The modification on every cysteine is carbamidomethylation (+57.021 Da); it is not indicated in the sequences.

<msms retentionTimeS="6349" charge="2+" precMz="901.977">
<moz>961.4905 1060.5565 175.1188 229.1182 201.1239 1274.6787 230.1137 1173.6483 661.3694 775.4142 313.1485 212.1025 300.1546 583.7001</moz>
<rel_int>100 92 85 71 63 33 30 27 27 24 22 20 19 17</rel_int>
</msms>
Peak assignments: 175.1188 y1 | 201.1239 a2 | 212.1025 int NP | 229.1182 b2 | 230.1137 int ATG | 300.1546 b3 | 661.3694 y5 | 775.4142 y6 | 961.4905 y7 | 1060.5565 y8 | 1173.6483 y9 | 1274.6787 y10
Possible sequences:
#1 VEATGATLVWNPEFLR (99%)
Modifications: none
Matched intensity: 94%
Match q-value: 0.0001
Order not shown by the fragments: V1-E2, T4-A6, P12-L15

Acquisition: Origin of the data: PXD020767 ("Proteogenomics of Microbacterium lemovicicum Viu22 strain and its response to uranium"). The material is from Microbacterium sp. LEw-1055. Sample details: strain: Viu22. The peptides result from digestion with trypsin. MS/MS acquired on Q Exactive HF.